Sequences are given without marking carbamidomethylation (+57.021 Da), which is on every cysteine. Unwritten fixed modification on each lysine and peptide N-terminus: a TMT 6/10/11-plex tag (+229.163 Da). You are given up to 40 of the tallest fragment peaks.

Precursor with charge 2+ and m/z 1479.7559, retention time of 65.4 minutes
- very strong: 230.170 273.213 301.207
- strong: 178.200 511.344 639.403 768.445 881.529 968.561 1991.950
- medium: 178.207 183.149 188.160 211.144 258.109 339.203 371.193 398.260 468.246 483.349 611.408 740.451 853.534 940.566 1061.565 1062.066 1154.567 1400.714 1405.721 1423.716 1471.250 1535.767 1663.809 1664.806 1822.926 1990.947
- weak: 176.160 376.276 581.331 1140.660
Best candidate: APLQELSPTEEEALRLDFSNNGWL
Chance of being right: 90%
Runners-up: n/a
Mods: only the fixed ones | Molecular formula: C129[13C]4H205N32[15N]O43 | Theoretical neutral mass: 2957.4974 Da | Precursor mass error: -0.0 ppm | Share of listed intensity explained: 86% | Bonds covered: 10 of 23 | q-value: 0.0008 | Source protein: 4-hydroxy-2-oxoglutarate aldolase, mitochondrial (Hoga1, Q9DCU9)
Fragment matches: int PL-CO at 183.149 | int PL at 211.144 | intact tag at 230.170 | int QE at 258.109 | a1 at 273.213 | b1 at 301.207 | int PLQ at 339.203 | int LQE at 371.193 | b2 at 398.260 | int PLQE at 468.246 | a3 at 483.349 | b3 at 511.344 | int PLQEL at 581.331 | a4 at 611.408 | b4 at 639.403 | a5 at 740.451 | b5 at 768.445 | a6 at 853.534 | b6 at 881.529 | a7 at 940.566 | b7 at 968.561 | b17++ at 1061.565 | y12 at 1405.721 | precursor-NH3++ at 1471.250 | b12-H2O at 1535.767 | y14 at 1663.809 | y14 isotope at 1664.806 | y17 at 1990.947 | y17 isotope at 1991.950

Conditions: The sample was sourced from Mus musculus. The sample: run type: fraction series; material: liver; genotype: Hlcs floxed; time: 24 h fasted; tmt mix: eGFP-injected control and iCre-injected Hlcs liver knockout; fraction: 1. The digest was prepared with trypsin. Note that the data were acquired on Orbitrap Fusion Lumos with HCD fragmentation.